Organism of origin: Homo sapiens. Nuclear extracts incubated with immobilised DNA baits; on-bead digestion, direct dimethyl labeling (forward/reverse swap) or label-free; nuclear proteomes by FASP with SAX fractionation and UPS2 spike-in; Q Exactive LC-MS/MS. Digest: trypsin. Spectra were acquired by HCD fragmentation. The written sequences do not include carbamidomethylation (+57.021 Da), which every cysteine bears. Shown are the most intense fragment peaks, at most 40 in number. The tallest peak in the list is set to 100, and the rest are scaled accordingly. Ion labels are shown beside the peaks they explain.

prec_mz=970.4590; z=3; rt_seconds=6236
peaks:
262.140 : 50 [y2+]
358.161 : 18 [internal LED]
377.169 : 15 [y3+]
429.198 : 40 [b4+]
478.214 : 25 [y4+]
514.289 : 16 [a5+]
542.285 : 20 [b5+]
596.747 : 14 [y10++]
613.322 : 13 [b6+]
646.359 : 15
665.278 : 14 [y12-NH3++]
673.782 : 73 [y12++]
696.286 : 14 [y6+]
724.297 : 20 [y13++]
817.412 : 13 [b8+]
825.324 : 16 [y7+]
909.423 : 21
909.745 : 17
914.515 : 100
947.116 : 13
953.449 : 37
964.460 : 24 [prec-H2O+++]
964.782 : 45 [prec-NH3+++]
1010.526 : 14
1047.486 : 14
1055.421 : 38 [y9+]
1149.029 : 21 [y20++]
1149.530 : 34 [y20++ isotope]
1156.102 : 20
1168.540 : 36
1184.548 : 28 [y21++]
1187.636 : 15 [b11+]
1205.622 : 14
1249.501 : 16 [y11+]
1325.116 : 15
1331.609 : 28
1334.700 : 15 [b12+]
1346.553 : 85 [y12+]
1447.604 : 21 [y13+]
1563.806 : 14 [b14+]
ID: ALEDLAGFKELFQTPGHTEESMTDDK
Certainty: 99%
Molecular formula: C126H193N31O46S
Precursor error: +4.0 ppm
Backbone bonds with an ion: 16 of 25
Organism: Homo sapiens
Precursor neutral mass: 2908.355 Da
Order not fixed by the main ion series: A1-D4, G7-F8, K9-L11, T18-E19, S21-M22, D25-K26